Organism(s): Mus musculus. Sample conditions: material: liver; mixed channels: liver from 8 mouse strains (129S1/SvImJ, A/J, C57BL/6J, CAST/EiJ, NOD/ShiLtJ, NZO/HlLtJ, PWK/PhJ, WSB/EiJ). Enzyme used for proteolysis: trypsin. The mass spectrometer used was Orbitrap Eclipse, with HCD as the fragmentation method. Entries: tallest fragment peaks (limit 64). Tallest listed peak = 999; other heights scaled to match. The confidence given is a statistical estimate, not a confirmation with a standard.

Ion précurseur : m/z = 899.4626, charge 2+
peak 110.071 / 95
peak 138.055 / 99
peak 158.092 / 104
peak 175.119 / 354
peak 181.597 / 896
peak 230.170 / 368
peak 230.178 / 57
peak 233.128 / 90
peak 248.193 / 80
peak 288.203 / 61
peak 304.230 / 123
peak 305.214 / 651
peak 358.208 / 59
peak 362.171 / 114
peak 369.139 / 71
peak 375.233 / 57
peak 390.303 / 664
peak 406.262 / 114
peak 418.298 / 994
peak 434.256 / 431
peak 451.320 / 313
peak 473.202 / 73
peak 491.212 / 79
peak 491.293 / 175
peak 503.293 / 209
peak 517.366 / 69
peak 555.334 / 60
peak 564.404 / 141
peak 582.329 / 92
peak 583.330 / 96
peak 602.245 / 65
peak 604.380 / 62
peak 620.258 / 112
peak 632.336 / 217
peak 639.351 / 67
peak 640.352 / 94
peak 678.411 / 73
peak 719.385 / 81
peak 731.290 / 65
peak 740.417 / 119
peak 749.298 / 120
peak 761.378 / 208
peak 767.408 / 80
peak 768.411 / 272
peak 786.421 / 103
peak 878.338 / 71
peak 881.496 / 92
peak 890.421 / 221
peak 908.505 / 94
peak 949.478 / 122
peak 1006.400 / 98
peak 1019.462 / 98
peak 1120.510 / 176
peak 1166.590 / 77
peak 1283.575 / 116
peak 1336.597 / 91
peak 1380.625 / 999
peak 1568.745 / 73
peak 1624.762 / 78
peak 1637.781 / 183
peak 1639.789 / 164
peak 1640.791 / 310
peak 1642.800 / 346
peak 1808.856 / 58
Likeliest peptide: (tmtpro)-LPYTEEEEQLSR (prob. 99%)
Modifications: a TMTpro tag on the N-terminus | Chemical formula: C72[13C]7H125N17[15N]2O28 | Calculated mass: 1796.9117 Da | Precursor mass error: -0.6 ppm | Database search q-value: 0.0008 | Taxon: Mus musculus | Observed mass: 1796.911 Da | Order taken from the database: L10-S11
Assigned peaks: y1-NH3 (158.092), y1 (175.119), intact tag (305.214), y3-NH3 (358.208), int. PYT (362.171), y3 (375.233), a1 (390.303), b1 (418.298), int. PYTE (491.212), y4 (503.293), int. PYTEE (620.258), y5 (632.336), b3 (678.411), int. PYTEEE (749.298), y6 (761.378), y7 (890.421), b5 (908.505), y8 (1019.462), y9 (1120.510), b7 (1166.590), y10 (1283.575), y11 (1380.625)